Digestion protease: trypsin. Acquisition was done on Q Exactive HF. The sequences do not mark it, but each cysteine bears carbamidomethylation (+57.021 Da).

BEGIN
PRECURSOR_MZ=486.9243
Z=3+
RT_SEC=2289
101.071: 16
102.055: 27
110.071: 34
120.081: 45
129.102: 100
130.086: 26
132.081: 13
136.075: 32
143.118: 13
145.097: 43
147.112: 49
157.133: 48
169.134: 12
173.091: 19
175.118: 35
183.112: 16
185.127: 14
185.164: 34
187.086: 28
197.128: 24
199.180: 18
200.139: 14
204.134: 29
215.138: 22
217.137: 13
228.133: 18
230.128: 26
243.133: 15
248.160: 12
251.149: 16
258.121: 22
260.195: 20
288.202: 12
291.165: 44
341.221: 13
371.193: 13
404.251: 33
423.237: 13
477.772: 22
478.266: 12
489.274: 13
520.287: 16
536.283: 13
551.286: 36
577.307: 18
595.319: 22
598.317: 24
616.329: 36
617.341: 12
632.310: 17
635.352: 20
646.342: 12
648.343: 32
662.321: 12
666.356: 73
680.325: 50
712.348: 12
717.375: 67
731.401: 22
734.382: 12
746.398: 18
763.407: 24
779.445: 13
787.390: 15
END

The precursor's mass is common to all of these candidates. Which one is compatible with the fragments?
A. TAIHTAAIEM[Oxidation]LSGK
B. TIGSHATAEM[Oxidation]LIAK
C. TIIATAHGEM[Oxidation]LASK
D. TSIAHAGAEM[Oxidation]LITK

Select A (TAIHTAAIEM[Oxidation]LSGK). b and y ions matched: 11 for A, 2 for B, 2 for C and 2 for D.

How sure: confident
Peak assignments:
129.102,y1-H2O+
666.356,b7+
680.325,y6+
147.112,y1+
291.165,y3+
145.097,a2+
616.329,y6-CH4SO+
551.286,y5+
110.071,imm(H)
404.251,y4+
648.343,b7-H2O+
204.134,y2+
102.055,imm(E)
130.086,y1-NH3+
595.319,b6+
173.091,b2+
577.307,b6-H2O+
423.237,b4+
779.445,b8+
662.321,y6-H2O+